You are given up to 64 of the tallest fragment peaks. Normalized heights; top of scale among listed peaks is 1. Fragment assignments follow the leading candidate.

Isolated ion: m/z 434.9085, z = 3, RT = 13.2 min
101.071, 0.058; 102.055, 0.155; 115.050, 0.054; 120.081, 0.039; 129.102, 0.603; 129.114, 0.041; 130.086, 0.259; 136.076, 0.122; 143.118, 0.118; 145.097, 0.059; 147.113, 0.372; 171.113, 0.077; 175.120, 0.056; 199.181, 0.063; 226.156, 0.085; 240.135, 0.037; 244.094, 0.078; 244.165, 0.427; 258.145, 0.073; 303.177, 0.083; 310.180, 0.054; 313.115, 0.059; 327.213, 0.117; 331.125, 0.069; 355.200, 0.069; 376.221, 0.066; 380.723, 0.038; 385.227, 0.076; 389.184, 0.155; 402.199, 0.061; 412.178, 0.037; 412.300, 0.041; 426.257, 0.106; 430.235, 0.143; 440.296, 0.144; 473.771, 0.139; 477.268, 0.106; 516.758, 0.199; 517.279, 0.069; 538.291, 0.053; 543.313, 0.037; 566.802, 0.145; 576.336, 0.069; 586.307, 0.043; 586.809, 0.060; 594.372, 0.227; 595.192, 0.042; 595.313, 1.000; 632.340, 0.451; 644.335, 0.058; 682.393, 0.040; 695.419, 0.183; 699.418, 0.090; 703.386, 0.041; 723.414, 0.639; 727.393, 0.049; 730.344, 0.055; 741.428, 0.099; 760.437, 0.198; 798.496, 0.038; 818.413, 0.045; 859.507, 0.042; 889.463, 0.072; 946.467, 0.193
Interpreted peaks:
147.113 y1 +K
244.165 y2 +P
632.340 y5 +PYQ
760.437 y6 +K
380.723 y6²⁺
859.507 y7 +V
473.771 y8²⁺ +S
538.291 y9²⁺ +E
566.802 y10²⁺ +G
595.313 y11²⁺ +G
171.113 b2 +IG
129.102 y1-H2O
130.086 y1-NH3
226.156 y2-H2O
355.200 y3-NH3
517.279 y4-H2O
586.307 y11-H2O²⁺
143.118 a2
115.050 int GG
244.094 int GGE
331.125 int GGES
389.184 int PYQ
101.071 Q immonium
102.055 E immonium
136.076 Y immonium
586.809 y11-H2O²⁺ 13C
Interpretation: IGGESVKPYQPK (confident, 99%)
Molecular formula: C59H95N15O18; Calculated monoisotopic mass: 1301.6980 Da; Cleavages seen: 9 of 11; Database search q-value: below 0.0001; Species: Cellulophaga lytica
Looks chimeric with: AVRIPGEK, charge 2, m/z 435.26; its peaks: b3 327.213, b4 440.296, y5 543.313, b6 594.372, y6 699.418, b7 723.414

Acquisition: Species listed for the study: Cellulophaga lytica and Pseudosulfitobacter pseudonitzschiae. The sample: material: cells from agar colonies; medium: RMAR agar (1.2% agar). Digestion of the proteins employed trypsin. Instrument: Orbitrap Exploris 480, HCD.